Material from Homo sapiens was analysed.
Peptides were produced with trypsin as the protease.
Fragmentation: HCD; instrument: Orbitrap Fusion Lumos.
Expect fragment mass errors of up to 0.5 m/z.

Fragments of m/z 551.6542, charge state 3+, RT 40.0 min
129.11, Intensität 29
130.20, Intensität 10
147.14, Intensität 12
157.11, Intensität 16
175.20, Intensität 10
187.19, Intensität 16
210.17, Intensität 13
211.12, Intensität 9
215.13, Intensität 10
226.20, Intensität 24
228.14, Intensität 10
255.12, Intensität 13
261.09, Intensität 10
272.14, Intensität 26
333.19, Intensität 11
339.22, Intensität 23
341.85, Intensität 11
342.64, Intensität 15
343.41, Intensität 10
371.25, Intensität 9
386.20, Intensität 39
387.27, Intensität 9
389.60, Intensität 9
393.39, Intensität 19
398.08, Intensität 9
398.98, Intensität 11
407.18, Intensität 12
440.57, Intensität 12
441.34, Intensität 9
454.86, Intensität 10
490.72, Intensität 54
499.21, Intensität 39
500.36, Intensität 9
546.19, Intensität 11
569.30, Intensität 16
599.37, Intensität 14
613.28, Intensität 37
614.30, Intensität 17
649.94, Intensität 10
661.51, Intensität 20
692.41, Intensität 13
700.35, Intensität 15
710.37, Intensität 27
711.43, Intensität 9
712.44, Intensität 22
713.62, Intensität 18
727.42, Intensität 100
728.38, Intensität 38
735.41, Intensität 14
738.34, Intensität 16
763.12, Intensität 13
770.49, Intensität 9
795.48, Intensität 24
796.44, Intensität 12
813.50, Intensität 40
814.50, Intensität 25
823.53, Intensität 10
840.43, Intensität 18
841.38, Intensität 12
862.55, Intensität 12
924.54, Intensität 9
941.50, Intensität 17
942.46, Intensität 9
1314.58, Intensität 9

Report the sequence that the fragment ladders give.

The uncharged mass of the precursor at m/z 551.6542 (3+) is 1651.941 Da.

Reading from the C-terminal end, the y series starts at water plus a proton (19.018):
y1 175.20: +156.18 = R
y2 272.14: +96.94 = P
y3 386.20: +114.06 = N
y4 499.21: +113.01 = L/I
y5 613.28: +114.07 = N
y6 727.42: +114.14 = N
y7 840.43: +113.01 = L/I
y8 941.50: +101.07 = T
y? 1314.58: +373.08 = a gap that this step does not resolve
Delta (MH+ - last y): 338.37 = a gap that this step does not resolve

b series from the N-terminal end, starting value H+ (1.007):
b? 339.22: +338.21 = a gap that this step does not resolve
b? 599.37: +260.15 = tentatively E + M, or F + L/I, or L/I + M(+15.99), or P + Y, order unknown
b? 712.44: +113.07 = L/I
b? 813.50: +101.06 = T

Partial sequence: [gap 338.21][gap 260.15]LTLNNLNPR. L is written for L/I.

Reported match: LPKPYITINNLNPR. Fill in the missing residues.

338.21 = LPK (calculated 338.232)
260.15 = PY (calculated 260.116)
The whole peptide comes to 1651.941 Da, against 1651.941 measured.

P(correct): 99%
Peaks accounted for:
| m/z | ion |
|---|---|
| 175.20 | y1 +R |
| 272.14 | y2 +P |
| 386.20 | y3 +N |
| 499.21 | y4 +L |
| 613.28 | y5 +N |
| 727.42 | y6 +N |
| 840.43 | y7 +I |
| 941.50 | y8 +T |
| 1314.58 | y11 +PYI |
| 770.49 | y13^2+ +PK |
| 339.22 | b3 +LPK |
| 599.37 | b5 +PY |
| 712.44 | b6 +I |
| 813.50 | b7 +T |
| 407.18 | b7^2+ |
| 157.11 | y1-18 |
| 255.12 | y2-17 |
| 710.37 | y6-17 |
| 795.48 | b7-18 |
| 454.86 | b8-18^2+ |
| 387.27 | y3 isotope |
| 500.36 | y4 isotope |
| 614.30 | y5 isotope |
| 711.43 | y6-17 isotope |
| 728.38 | y6 isotope |
| 796.44 | b7-18 isotope |
| 814.50 | b7 isotope |
| 841.38 | y7 isotope |
| 942.46 | y8 isotope |